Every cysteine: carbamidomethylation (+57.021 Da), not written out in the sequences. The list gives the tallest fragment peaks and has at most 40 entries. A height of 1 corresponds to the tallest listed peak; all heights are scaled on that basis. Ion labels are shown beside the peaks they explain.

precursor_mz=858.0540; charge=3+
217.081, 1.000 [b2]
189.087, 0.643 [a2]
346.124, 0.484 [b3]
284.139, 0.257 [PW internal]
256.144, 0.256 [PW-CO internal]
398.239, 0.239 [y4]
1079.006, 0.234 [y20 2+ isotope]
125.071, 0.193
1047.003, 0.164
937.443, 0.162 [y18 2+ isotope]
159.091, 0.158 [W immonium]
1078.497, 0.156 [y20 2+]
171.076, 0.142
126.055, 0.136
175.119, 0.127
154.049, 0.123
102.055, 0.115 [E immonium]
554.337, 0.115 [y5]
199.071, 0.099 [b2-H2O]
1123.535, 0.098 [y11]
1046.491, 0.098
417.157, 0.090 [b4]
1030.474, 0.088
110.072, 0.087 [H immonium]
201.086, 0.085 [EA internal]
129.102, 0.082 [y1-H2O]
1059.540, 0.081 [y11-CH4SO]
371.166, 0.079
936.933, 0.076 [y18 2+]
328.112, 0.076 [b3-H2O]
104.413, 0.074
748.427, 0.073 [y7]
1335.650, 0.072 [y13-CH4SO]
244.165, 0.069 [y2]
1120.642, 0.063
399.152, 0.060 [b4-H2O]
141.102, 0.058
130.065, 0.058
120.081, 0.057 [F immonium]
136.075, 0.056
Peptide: SEEAPWSSGLEFEGGNM(+15.99)GHRPGPK
Probability correct: 0.90
Runners-up: none in contention
Modified residues: oxidation on M17 | Error: -1.8 ppm | Backbone bonds with an ion: 9 of 23 | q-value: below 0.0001 | Organism: Bordetella bronchiseptica

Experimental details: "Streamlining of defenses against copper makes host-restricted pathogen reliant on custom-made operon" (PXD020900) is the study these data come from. Organism(s): Bordetella bronchiseptica. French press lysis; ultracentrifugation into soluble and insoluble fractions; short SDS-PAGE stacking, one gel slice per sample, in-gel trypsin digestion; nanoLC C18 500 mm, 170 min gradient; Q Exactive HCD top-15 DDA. Sample details: material: cells; medium: Stainer-Scholte medium. Digestion protease: trypsin. Instrument | Q Exactive.